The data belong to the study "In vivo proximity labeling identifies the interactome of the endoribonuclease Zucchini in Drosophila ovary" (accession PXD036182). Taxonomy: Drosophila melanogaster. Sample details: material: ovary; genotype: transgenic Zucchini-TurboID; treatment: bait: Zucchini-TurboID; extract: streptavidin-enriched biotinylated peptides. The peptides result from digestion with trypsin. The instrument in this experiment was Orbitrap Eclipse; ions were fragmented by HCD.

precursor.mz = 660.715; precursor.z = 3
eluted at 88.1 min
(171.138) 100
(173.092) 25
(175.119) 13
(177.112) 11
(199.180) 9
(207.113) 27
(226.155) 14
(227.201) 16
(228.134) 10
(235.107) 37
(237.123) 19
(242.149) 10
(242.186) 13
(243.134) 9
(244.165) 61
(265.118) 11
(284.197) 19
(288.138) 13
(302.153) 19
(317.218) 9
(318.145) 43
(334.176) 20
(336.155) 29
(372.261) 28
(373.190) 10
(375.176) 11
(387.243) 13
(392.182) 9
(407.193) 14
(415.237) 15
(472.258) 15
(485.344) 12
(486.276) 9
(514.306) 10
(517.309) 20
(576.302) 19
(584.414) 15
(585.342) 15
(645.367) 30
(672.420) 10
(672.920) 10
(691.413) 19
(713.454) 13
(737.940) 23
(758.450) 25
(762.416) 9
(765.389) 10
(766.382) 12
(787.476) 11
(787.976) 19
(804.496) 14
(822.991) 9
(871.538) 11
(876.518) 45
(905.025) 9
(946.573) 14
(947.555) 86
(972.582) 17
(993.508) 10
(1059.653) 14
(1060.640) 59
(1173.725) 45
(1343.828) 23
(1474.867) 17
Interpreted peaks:
* 244.165 = y2
* 372.261 = y3
* 485.344 = y4
* 584.414 = y5
* 713.454 = y6
* 876.518 = y7
* 947.555 = y8
* 1060.640 = y9
* 1173.725 = y10
* 1343.828 = y12
* 672.420 = y12^2
* 1474.867 = y13
* 737.940 = y13^2
* 787.476 = y14^2
* 822.991 = y15^2
* 173.092 = b2
* 336.155 = b3
* 407.193 = b4
* 226.155 = y2-H2O
* 284.197 = y5-NH3^2
* 318.145 = b3-H2O
* 207.113 = int. YA-CO
* 235.107 = int. YA
* 237.123 = int. TY-CO
* 242.186 = int. LK
* 265.118 = int. TY
* 288.138 = int. VMG
* 302.153 = int. AVM
* 334.176 = int. YAV
* 392.182 = int. YQ(deam)V
* 415.237 = int. MGLL
* 672.920 = y12^2 13C
* 787.976 = y14^2 13C
Leading candidate: ATYAVMGLLIAYQ(deam)VLKPK (prob. 0.99)
PTMs: deamidation on Q13 | Cleavages seen: 14 of 17 | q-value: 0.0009 | Source protein: Neb-cGP, isoform A (Neb-cGP, Q9W2U8) | Position in protein: 29-46 | Taxon: Drosophila melanogaster